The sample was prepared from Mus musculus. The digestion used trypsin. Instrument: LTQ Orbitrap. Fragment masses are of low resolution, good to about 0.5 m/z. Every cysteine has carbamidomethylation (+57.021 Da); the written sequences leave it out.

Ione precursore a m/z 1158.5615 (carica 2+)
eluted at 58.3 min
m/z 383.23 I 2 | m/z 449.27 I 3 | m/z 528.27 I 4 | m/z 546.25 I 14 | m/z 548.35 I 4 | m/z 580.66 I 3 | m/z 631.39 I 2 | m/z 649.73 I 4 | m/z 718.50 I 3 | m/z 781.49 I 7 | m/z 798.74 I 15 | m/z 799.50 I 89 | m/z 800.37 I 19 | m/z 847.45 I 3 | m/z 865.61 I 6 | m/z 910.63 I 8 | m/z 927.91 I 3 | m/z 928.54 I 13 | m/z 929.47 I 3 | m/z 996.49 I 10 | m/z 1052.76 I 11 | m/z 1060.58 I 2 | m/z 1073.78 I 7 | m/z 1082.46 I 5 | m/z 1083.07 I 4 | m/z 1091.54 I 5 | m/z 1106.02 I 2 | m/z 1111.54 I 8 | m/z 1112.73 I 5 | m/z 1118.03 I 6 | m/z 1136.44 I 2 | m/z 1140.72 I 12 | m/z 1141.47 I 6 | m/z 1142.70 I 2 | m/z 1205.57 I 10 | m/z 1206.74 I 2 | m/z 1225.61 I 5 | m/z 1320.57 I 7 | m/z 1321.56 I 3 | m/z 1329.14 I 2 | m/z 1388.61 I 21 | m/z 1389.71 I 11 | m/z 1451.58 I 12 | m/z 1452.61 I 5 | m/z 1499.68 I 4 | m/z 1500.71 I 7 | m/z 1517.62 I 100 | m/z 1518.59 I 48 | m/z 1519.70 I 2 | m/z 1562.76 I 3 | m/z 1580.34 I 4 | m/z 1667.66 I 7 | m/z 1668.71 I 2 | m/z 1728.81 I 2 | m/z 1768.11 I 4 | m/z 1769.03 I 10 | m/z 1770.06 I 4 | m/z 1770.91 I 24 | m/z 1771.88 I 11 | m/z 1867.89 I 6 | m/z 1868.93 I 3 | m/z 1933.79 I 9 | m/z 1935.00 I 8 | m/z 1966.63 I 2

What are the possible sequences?
VIHVVTSEMDNYEPGVYTEK(+6)
Estimated confidence: very strong

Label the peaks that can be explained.
383.23 = y3 | 449.27 = b4 | 528.27 = y4-H2O | 546.25 = y4 | 548.35 = b5 | 631.39 = b6-H2O | 718.50 = b7-H2O | 781.49 = y7-H2O | 799.50 = y7 | 800.37 = y7 iso1 | 847.45 = b8-H2O | 865.61 = b8 | 928.54 = y8 | 929.47 = y8 iso1 | 996.49 = b9 | 1052.76 = y18(2+) | 1082.46 = b19(2+) | 1091.54 = y9 | 1111.54 = b10 | 1112.73 = b10 iso1 | 1205.57 = y10 | 1206.74 = y10 iso1 | 1225.61 = b11 | 1320.57 = y11 | 1321.56 = y11 iso1 | 1388.61 = b12 | 1389.71 = b12 iso1 | 1451.58 = y12 | 1452.61 = y12 iso1 | 1499.68 = b13-H2O | 1500.71 = b13-NH3 | 1517.62 = b13 | 1518.59 = b13 iso1 | 1562.76 = y13-H2O | 1667.66 = y14 | 1668.71 = y14 iso1 | 1770.91 = b16 | 1771.88 = b16 iso1 | 1867.89 = y16 | 1868.93 = y16 iso1 | 1933.79 = b17

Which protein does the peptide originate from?
Catenin alpha-1 (Ctnna1, P26231), residues 552 to 571.

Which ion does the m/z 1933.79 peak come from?
The peak at m/z 1933.79 is the ion b17, which here means the first 17 residues (VIHVVTSEMDNYEPGVY), charge 1+.